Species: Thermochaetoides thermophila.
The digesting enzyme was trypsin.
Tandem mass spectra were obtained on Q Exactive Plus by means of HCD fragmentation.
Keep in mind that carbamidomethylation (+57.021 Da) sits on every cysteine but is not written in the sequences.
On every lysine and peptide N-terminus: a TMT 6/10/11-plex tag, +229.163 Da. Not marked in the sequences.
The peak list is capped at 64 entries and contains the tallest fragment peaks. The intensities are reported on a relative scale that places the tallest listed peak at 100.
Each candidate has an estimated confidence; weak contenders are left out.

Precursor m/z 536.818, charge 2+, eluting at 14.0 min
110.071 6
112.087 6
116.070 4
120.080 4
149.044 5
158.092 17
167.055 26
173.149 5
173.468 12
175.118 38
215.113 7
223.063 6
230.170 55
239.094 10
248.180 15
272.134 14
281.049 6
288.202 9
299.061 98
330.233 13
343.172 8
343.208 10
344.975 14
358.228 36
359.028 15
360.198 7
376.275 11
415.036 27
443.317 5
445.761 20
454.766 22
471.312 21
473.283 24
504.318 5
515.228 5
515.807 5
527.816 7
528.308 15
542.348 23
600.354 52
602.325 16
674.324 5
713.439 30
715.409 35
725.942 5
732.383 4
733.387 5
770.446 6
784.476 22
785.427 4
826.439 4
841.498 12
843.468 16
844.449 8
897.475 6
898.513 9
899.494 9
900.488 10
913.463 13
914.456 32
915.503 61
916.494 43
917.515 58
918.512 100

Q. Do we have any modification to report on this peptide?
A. Negative.

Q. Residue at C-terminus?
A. Arginine, i.e. R.

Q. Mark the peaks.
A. imm(R-NH3) at 112.087, y1-NH3+ at 158.092, y1+ at 175.118, y2-NH3+ at 215.113, cleaved tag at 230.170, y3-NH3+ at 272.134, a1+ at 330.233, y4-NH3+ at 343.172, b1+ at 358.228, y4+ at 360.198, a2+ at 443.317, b2+ at 471.312, y5+ at 473.283, p-H2O++ at 527.816, p-NH3++ at 528.308, b3+ at 600.354, y6+ at 602.325, b4+ at 713.439, y7+ at 715.409, b5+ at 784.476, b6+ at 841.498, b7+ at 898.513

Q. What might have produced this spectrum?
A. QIEIAGGR (0.99)

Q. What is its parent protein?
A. Probable aspartate--tRNA ligase, cytoplasmic (CTHT_0014660, G0S1S7, Chaetomium thermophilum), residues 343 to 350.